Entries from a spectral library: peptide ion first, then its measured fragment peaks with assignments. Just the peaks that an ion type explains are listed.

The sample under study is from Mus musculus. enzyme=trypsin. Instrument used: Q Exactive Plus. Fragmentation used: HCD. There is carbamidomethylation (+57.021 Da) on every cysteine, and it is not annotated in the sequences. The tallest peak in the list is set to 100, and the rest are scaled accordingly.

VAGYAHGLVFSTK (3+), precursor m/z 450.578
	120.081 | 100 "imm F"
	110.071 | 81 "imm H"
	136.076 | 73 "imm Y"
	143.118 | 65 "a2+"
	129.102 | 64 "y1-H2O+"
	147.113 | 53 "y1+"
	751.433 | 50 "y7+"
	130.086 | 33 "y1-NH3+"
	171.113 | 27 "b2+"
	888.491 | 24 "y8+"
	228.134 | 22 "b3+"
	292.129 | 20 "int. AGY"
	248.160 | 19 "y2+"
	193.097 | 19 "int. GY-CO"
	482.262 | 18 "y4+"
	335.193 | 18 "y3+"
	209.103 | 17 "int. AH"
	444.749 | 17 "y8++"
	625.827 | 16 "y12++"
	590.312 | 13 "y11++"
	769.395 | 12 "b8+"
	581.324 | 11 "y5+"
	221.090 | 10 "int. GY"
	599.292 | 9 "b6+"
	959.533 | 8 "y9+"
Posterior probability: 0.99